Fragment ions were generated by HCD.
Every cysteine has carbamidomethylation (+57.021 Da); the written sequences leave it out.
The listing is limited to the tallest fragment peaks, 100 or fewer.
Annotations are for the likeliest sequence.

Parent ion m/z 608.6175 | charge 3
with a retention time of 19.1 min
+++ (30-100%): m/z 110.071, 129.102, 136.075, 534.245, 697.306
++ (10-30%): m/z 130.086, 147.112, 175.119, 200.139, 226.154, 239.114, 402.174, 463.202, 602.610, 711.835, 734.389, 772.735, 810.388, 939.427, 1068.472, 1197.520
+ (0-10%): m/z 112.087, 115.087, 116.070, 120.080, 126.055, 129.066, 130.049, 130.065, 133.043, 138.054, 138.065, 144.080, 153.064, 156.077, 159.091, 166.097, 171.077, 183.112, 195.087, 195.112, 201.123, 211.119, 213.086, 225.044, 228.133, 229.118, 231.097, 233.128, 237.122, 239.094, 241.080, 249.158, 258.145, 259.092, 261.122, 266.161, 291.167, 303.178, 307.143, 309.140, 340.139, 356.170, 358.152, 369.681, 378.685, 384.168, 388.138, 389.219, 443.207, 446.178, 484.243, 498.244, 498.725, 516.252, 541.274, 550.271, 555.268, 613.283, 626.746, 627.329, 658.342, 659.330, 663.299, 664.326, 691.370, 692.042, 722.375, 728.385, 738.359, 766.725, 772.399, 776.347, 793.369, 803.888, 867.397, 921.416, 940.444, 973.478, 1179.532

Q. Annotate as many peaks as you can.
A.
H immonium: 110.071
R-NH3 immonium: 112.087
C(cam) immonium: 133.043
Y immonium: 136.075
y(1): 175.119
a(2): 211.119
PK internal: 226.154
EE-CO internal: 231.097
YP-CO internal: 233.128
b(2): 239.114
EE-H2O internal: 241.080
KE internal: 258.145
EE internal: 259.092
YP internal: 261.122
y(2): 303.178
b(6)-H2O²⁺: 369.681
b(6)²⁺: 378.685
b(3)-H2O: 384.168
YPK internal: 389.219
b(3): 402.174
b(7)²⁺: 443.207
y(3)-NH3: 446.178
y(3): 463.202
b(8)-H2O²⁺: 498.725
y(4): 534.245
b(9)-H2O²⁺: 555.268
parent-H2O³⁺: 602.610
PKEEE internal: 613.283
b(5): 627.329
y(10)²⁺: 663.299
y(5): 697.306
y(11)²⁺: 711.835
b(6)-H2O: 738.359
y(12)²⁺: 793.369
y(6): 810.388
b(7)-H2O: 867.397
y(7)-H2O: 921.416
y(7): 939.427
y(8): 1068.472
y(9)-H2O: 1179.532
y(9): 1197.520

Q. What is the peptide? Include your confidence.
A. HTYPKEEELYACQR
Probability: 99%
Lower-ranked matches: none

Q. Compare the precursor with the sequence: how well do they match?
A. The expected m/z is 608.6176, making the error -0.1 ppm.